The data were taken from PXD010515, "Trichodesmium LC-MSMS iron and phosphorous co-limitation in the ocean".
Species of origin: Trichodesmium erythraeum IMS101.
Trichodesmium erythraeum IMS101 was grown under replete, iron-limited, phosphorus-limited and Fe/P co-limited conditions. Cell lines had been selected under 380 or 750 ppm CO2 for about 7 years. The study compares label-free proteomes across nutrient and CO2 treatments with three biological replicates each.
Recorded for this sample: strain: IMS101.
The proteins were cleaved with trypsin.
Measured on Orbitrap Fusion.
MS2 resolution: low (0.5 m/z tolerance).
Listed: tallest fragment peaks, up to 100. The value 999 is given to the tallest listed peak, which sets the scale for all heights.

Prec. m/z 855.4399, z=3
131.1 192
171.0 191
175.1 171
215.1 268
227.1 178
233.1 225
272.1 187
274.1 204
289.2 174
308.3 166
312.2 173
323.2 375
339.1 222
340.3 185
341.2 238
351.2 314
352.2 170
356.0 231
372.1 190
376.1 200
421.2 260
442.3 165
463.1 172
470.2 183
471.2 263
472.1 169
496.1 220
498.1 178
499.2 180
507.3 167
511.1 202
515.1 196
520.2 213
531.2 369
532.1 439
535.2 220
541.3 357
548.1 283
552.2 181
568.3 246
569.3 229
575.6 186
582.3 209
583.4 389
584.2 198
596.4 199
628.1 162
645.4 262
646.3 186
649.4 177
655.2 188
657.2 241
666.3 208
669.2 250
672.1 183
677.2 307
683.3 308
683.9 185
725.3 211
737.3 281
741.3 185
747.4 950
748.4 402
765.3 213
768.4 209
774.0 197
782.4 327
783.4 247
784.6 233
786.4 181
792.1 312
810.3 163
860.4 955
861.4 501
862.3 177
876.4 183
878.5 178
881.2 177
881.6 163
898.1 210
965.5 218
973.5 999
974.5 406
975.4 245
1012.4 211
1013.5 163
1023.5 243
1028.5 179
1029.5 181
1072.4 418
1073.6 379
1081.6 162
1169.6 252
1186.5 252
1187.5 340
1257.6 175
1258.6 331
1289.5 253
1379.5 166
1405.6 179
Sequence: SGEFEFLPGPVFANVLLTDEINR
Confidence: 99%
Mass error: +0.8 ppm
Explained intensity: 31%
Protein: ATPase associated with various cellular activities, AAA_3 (Tery_1862, Q114F6)
Location: 85-107
Taxon: Trichodesmium erythraeum
Precursor neutral mass: 2563.298 Da
Residues whose order the peaks leave open: S1-E3, E5-L7, P8-F12, A13-V15, E20-I21
Interpreted peaks:
  175.1 y1
  272.1 y2-NH3
  274.1 b3
  289.2 y2
  421.2 b4
  531.2 y4
  532.1 b5-H2O
  646.3 y5
  669.2 a6
  747.4 y6
  748.4 y6 isotope
  782.4 a7
  810.3 b7
  860.4 y7
  861.4 y7 isotope
  878.5 y16^2+
  973.5 y8
  974.5 y8 isotope
  1072.4 y19^2+ or y9
  1186.5 y10 or b22-H2O^2+
  1257.6 y11